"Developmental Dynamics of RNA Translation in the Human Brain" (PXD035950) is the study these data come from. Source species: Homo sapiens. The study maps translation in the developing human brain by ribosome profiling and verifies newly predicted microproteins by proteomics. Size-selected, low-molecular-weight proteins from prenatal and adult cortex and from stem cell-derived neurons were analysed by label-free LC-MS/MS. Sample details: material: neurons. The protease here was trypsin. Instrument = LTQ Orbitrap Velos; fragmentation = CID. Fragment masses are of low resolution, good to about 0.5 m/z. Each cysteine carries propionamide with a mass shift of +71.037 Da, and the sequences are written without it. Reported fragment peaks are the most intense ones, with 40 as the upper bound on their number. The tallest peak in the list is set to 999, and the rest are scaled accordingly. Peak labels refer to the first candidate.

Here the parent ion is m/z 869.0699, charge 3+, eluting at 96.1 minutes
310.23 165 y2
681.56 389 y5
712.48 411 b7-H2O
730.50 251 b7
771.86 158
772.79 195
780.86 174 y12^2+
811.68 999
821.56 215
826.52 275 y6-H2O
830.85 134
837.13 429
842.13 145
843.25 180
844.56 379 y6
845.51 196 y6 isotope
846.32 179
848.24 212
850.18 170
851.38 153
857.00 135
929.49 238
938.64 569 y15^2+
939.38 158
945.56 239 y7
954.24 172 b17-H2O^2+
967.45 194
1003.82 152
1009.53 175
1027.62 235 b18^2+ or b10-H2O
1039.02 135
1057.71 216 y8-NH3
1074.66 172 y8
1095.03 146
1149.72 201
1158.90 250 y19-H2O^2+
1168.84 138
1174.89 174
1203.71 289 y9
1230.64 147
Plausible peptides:
  GDVEETVTTIEIDEETYEEIYK: high
PTMs: none; Calculated monoisotopic mass: 2604.1854 Da; Backbone bonds with an ion: 8 of 21; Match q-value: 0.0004; Source protein: U6 snRNA-associated Sm-like protein LSm3 (LSM3, P62310); Protein positions: 55-76; Species: Homo sapiens; Termini: one end was not made by the enzyme; Stretches of unproven order: G1-V7, T8-I10, E11-D13, E18-I20, Y21-K22